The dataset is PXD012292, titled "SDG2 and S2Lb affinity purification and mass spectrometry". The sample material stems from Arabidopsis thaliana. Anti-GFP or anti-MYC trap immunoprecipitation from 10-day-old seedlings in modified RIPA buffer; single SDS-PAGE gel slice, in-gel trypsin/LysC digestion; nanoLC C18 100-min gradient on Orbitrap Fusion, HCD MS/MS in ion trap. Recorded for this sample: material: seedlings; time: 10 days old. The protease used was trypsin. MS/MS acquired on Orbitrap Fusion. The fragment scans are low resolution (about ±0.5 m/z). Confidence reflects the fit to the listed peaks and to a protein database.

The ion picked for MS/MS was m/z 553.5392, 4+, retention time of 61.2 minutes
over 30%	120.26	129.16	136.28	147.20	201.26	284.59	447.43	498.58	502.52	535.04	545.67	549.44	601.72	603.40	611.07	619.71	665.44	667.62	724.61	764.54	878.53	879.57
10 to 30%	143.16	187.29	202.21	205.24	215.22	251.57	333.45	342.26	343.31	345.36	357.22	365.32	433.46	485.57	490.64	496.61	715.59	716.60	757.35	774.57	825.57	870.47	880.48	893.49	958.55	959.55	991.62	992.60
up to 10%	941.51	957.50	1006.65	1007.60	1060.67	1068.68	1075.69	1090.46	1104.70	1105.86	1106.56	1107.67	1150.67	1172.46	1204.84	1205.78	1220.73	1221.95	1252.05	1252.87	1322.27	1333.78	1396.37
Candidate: FGHIEGDHLTLLNVYHAFK - near certain, 99%
Modified residues: none | Elemental formula: C104H151N27O27 | Error: +0.2 ppm | Explained intensity: 54% | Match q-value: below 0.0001 | Protein match: Probable pre-mRNA-splicing factor ATP-dependent RNA helicase DEAH2 (At3g62310, Q9LZQ9) | Taxon: Arabidopsis thaliana | Observed mass: 2210.128 Da
Assigned peaks:
120.26  imm F
129.16  y1-H2O
136.28  imm Y
147.20  y1
205.24  b2
333.45  y5^2+
342.26  b3
365.32  y3
447.43  b8^2+
496.61  y8^2+
502.52  y4
549.44  parent-H2O^4+
603.40  y10^2+
611.07  b11^2+
665.44  y5
667.62  b12^2+
715.59  b13-H2O^2+
724.61  b13^2+
764.54  y6
878.53  y7
893.49  b8
959.55  b17^2+
991.62  y8
992.60  y8 isotope
1006.65  b9
1104.70  y9
1105.86  y9 isotope
1107.67  b10
1205.78  y10
1220.73  b11
1333.78  b12